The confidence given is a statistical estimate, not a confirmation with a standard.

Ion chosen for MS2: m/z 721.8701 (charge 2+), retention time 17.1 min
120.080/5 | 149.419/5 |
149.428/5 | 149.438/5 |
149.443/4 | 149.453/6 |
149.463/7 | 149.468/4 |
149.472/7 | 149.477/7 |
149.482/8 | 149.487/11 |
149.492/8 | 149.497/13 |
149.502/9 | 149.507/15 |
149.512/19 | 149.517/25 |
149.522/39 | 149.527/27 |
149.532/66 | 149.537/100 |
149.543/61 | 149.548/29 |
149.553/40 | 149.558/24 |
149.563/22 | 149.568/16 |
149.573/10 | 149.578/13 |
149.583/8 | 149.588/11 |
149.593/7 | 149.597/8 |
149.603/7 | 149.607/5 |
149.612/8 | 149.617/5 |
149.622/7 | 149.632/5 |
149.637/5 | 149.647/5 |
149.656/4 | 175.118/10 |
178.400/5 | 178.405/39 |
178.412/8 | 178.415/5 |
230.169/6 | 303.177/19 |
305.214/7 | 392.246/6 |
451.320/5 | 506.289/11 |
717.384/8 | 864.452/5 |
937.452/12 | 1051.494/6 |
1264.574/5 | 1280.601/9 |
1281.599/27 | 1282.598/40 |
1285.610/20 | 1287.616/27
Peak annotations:
y2 303.177
y7 937.452
b2 506.289
y1 175.118
b4 717.384
tag ion 305.214
y8 1051.494
b1 392.246
b5 864.452
imm F 120.080
Hits:
1. (+304.21)-SNPNFFEQR (prob. 90%)
Mods: a TMTpro tag on the N-terminus; Elemental formula: C58[13C]7H96N16[15N]2O19; Calculated mass: 1441.7275 Da; Precursor mass error: -1.3 ppm; Matched intensity: 9%; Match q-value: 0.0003; Protein match: AF4/FMR2 family member 4 (AFF4, Q9UHB7); Taxon: Homo sapiens; Measured neutral mass: 1441.726 Da; Order not fixed by the main ion series: P3-N4, F6-E7

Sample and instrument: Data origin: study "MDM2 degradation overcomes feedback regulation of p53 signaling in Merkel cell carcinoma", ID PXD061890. The sample was taken from Homo sapiens. The digesting enzyme was trypsin. Instrument used: Orbitrap Fusion Lumos. Fragmentation used: HCD.